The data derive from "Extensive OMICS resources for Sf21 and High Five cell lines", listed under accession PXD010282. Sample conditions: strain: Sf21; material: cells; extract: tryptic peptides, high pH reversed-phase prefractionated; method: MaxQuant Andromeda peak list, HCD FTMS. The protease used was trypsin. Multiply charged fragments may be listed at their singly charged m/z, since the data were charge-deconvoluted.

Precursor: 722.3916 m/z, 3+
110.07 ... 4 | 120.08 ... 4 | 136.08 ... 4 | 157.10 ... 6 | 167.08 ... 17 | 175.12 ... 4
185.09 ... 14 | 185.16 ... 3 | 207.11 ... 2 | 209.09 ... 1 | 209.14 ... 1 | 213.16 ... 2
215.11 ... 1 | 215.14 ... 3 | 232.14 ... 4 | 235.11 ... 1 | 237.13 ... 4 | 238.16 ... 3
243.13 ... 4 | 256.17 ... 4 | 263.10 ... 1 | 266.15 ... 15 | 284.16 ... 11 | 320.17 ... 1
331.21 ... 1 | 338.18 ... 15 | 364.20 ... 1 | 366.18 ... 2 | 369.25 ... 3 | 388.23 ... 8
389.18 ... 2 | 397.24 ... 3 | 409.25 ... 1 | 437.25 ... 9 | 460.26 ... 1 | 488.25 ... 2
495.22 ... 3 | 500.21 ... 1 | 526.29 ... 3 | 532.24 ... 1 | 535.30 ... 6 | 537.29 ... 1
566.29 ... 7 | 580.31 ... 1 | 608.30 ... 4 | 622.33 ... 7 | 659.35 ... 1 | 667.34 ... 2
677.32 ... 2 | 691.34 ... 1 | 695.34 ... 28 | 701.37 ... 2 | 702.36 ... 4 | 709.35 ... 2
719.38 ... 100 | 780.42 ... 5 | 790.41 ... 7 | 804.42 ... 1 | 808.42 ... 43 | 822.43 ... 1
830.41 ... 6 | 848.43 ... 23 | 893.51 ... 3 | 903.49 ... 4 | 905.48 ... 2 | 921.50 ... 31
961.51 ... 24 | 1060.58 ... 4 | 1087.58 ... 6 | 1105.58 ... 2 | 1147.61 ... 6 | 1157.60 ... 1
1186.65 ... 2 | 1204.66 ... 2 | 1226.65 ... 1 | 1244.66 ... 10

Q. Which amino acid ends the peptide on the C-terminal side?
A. Arginine, R.

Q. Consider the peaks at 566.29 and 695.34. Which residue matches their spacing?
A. Gap: 129.05 | Match: glutamate (E) | Residue mass: 129.04

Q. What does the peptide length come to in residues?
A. Peptide length = 20 residues.

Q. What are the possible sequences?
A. TVHVEEIIPSVIEPSFGVGR, probability 0.99

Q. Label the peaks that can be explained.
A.
  110.07 Imm-H
  120.08 Imm-F
  157.10 internal GV
  167.08 internal PS-18
  175.12 y1
  185.09 internal PS
  185.16 internal VI-28
  207.11 internal SF-28
  209.14 internal VH-28
  213.16 internal VI
  215.11 y2-17
  215.14 internal EI-28
  232.14 y2
  235.11 internal SF
  237.13 internal VH
  243.13 internal EI
  266.15 internal PSV-18
  284.16 internal PSV
  320.17 b3-18
  331.21 y3
  338.18 b3
  366.18 internal HVE
  388.23 y4
  389.18 internal PSFG
  397.24 internal IPSV
  409.25 a4
  437.25 b4
  488.25 internal PSFGV
  495.22 internal HVEE
  526.29 internal PSVIE
  535.30 y5
  566.29 b5
  622.33 y6
  667.34 a6
  677.32 b6-18
  695.34 b6
  701.37 y7-18
  702.36 y7-17
  719.38 y7
  780.42 a7
  790.41 b7-18
  808.42 b7
  830.41 y8-18
  848.43 y8
  893.51 a8
  903.49 b8-18
  921.50 b8
  961.51 y9
  1060.58 y10
  1087.58 b10-18
  1105.58 b10
  1147.61 y11
  1186.65 b11-18
  1204.66 b11
  1226.65 y12-18
  1244.66 y12

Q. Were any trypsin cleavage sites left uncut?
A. No missed sites.

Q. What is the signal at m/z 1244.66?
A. m/z: 1244.66 | Ion: y12 | Description: the last 12 residues (PSVIEPSFGVGR), charge 1+

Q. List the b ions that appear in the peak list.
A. b3, b4, b5, b6, b7, b8, b10 and b11.

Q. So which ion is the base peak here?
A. m/z 719.38: y7, the last 7 residues (PSFGVGR), charge 1+.